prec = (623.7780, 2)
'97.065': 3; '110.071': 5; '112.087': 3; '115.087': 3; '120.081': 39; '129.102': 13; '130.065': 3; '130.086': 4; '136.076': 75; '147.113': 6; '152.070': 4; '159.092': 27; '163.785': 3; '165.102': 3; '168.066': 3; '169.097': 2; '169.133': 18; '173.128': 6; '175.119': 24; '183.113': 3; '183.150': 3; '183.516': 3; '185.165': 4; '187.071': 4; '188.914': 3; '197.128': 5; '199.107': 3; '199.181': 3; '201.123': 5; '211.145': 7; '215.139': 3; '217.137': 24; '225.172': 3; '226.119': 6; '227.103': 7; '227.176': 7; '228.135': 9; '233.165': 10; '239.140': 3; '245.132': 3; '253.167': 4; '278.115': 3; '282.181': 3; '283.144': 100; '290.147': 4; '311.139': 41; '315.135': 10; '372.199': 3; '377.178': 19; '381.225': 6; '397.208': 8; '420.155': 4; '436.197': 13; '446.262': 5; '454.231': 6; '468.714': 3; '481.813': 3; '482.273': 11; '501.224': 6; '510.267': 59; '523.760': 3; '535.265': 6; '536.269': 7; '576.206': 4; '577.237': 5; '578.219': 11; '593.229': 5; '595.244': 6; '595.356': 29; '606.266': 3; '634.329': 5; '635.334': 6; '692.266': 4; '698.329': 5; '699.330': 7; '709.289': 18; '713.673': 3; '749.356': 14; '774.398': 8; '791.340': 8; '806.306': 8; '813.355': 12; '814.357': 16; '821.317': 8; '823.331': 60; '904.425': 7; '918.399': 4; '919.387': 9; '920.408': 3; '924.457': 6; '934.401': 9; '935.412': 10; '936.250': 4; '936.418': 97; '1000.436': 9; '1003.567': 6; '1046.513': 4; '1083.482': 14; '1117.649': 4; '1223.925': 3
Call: YFLNNW(diox)SDR, probability 90%
Mods: dioxidation on W6; Molecular formula: C56H75N15O18; Theoretical neutral mass: 1245.5415 Da; Residues the ladder does not order: none
Assigned peaks: 175.12 [y1], 290.15 [y2], 377.18 [y3], 595.24 [y4], 709.29 [y5], 823.33 [y6], 936.42 [y7], 468.71 [y7++], 1083.48 [y8], 311.14 [b2], 577.24 [y4-H2O], 578.22 [y4-NH3], 692.27 [y5-NH3], 806.31 [y6-NH3], 918.40 [y7-H2O], 919.39 [y7-NH3], 283.14 [a2], 228.14 [internal-LN], 420.16 [internal-NW(diox)S], 112.09 [imm. R-NH3], 120.08 [imm. F], 136.08 [imm. Y], 159.09 [imm. W]

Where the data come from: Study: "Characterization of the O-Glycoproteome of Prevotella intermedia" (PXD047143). The analysed material came from Prevotella intermedia ATCC 25611 = DSM 20706. Recorded for this sample: strain: ATCC 25611. Protease: trypsin. MS used: Orbitrap Fusion Lumos.